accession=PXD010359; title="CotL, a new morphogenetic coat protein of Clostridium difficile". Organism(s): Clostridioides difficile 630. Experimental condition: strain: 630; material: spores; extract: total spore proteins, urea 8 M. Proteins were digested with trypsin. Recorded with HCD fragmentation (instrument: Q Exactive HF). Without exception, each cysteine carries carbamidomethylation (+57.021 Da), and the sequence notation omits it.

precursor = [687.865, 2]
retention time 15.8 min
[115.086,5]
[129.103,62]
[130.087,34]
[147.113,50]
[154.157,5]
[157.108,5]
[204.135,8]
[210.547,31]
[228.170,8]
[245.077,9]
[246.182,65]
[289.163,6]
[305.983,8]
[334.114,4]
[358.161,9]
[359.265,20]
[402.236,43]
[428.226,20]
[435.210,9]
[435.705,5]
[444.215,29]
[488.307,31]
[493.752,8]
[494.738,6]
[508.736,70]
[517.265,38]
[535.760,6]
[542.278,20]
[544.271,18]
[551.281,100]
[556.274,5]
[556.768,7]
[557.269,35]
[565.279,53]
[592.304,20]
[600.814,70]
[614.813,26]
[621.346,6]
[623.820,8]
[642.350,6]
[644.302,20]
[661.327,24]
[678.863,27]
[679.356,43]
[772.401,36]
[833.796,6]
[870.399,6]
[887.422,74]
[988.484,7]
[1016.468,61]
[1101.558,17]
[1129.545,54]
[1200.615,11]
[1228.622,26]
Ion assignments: 129.103 is y1-H2O | 130.087 is y1-NH3 | 147.113 is y1 | 228.170 is y2-H2O | 245.077 is internal-DE | 246.182 is y2 | 358.161 is internal-DEI | 359.265 is y3 | 428.226 is b4 | 435.210 is b8-H2O++ | 435.705 is b8-NH3++ | 444.215 is b8++ | 488.307 is y4 | 508.736 is b9++ | 556.274 is b10-H2O++ | 556.768 is b10-NH3++ | 557.269 is b5 | 565.279 is b10++ | 600.814 is y11-H2O++ | 614.813 is b11++ | 644.302 is b6 | 678.863 is parent-H2O++ | 679.356 is parent-NH3++ | 772.401 is b7 | 870.399 is b8-NH3 | 887.422 is b8 | 1016.468 is b9 | 1101.558 is a10 | 1129.545 is b10 | 1200.615 is y11-H2O | 1228.622 is b11
First choice: RAAEESKDEIVK - 99%
Modifications: none
Explained intensity: 72%
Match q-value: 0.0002
Taxon: Clostridioides difficile
Residues whose order the peaks leave open: R1-E4